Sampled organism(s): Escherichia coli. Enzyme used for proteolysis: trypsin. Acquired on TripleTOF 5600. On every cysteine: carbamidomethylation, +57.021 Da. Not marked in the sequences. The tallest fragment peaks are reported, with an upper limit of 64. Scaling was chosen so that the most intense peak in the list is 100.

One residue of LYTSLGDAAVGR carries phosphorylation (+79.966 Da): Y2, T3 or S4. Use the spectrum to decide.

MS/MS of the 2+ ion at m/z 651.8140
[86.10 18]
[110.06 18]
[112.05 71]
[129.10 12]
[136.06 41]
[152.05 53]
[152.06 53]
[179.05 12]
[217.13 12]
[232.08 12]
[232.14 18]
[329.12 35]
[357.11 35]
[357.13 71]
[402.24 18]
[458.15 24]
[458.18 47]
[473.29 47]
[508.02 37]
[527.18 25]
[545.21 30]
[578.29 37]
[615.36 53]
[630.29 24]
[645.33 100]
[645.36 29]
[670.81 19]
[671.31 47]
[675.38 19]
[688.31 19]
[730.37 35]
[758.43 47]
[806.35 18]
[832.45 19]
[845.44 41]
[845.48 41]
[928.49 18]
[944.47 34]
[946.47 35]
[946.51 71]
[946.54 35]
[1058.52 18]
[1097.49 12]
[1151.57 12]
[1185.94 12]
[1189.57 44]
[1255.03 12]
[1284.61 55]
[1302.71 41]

Placement on Y2 fits b2+ at 357.13 and y10+ at 946.51; placement on T3 does not. The assignment to Y2 agrees with b2+ at 357.13, y9+ at 845.44 and y10+ at 946.51, while the assignment to S4 does not. The modification sits at Y2, so the peptide is LY(+79.97)TSLGDAAVGR.

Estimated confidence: secure
Fragment annotation: 645.33 y7+, 357.13 b2+, 946.51 y10+, 473.29 y5+, 758.43 y8+, 845.44 y9+, 329.12 a2+, 545.21 b4+, 527.18 b4-H2O+, 402.24 y4+, 86.10 imm L/I, 232.14 y2+, 928.49 y10-H2O+